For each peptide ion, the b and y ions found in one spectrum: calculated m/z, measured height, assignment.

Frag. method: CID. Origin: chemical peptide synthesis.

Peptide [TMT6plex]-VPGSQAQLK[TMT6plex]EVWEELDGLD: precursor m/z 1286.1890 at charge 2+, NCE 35
570.34, 1 (b4)
684.42, 3 (b9^2)
698.40, 2 (b5)
748.95, 8 (b10^2)
769.44, 3 (b6)
798.48, 8 (b11^2)
891.52, 7 (b12^2)
897.50, 5 (b7)
956.04, 7 (b13^2)
976.43, 2 (y8)
1010.58, 4 (b8)
1020.56, 23 (b14^2)
1073.55, 1 (y17^2)
1077.10, 16 (b15^2)
1122.07, 14 (y18^2)
1134.62, 100 (b16^2)
1163.13, 22 (b17^2)
1219.67, 38 (b18^2)
1367.84, 3 (b9)
1496.88, 4 (b10)
1561.79, 2 (y11)
1595.95, 7 (b11)
1674.88, 2 (y12)
1873.97, 1 (y14)

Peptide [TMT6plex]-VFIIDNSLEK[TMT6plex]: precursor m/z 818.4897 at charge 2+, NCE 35
329.24, 56 (b1)
376.28, 48 (y1)
476.31, 91 (b2)
505.32, 29 (y2)
589.39, 100 (b3)
618.40, 18 (y3)
654.37, 2 (y9^2)
702.48, 62 (b4)
705.43, 32 (y4)
819.48, 6 (y5)
931.55, 15 (b6)
934.50, 73 (y6)
1018.58, 13 (b7)
1047.59, 75 (y7)
1131.66, 10 (b8)
1160.67, 34 (y8)
1260.70, 25 (b9)
1307.74, 70 (y9)

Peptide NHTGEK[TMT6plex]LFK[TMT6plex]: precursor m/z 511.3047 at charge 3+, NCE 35
252.11, 10 (b2)
318.72, 1 (y3^2)
353.16, 3 (b3)
376.28, 7 (y1)
410.18, 1 (b4)
448.74, 5 (b6^2)
497.35, 14 (y4^2)
505.29, 100 (b7^2)
523.34, 7 (y2)
539.22, 2 (b5)
561.87, 3 (y5^2)
578.82, 6 (b8^2)
590.38, 13 (y6^2)
636.43, 4 (y3)
640.90, 42 (y7^2)